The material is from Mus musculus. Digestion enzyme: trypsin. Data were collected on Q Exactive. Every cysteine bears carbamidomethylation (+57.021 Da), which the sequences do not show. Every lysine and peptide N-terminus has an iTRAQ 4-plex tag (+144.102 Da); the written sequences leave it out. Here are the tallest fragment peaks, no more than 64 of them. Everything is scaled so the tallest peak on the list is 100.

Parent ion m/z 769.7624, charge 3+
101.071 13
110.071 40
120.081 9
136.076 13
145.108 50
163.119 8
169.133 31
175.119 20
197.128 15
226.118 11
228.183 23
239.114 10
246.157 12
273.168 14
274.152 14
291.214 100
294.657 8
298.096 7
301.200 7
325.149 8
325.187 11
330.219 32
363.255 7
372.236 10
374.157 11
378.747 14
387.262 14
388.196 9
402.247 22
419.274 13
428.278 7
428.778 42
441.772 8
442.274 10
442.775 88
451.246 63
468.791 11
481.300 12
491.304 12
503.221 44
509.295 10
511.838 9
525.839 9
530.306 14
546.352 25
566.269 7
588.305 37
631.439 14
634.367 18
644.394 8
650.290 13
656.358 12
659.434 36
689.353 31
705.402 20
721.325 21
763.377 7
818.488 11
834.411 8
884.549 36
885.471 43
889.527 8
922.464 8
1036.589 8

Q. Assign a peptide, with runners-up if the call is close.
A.
  EKLPQPVQVDPVTHCK - 0.99

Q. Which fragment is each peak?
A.
291.214: y1
451.246: y2
588.305: y3
294.657: y3^2+
689.353: y4
885.471: y6
274.152: b1
546.352: b2
659.434: b3
330.219: b3^2+
378.747: b4^2+
884.549: b5
442.775: b5^2+
491.304: b6^2+
246.157: a1
631.439: a3
169.133: int PV-CO
197.128: int PV
226.118: int PQ
239.114: int TH
298.096: int HC
325.187: int QPV
101.071: imm(Q)
110.071: imm(H)
145.108: intact tag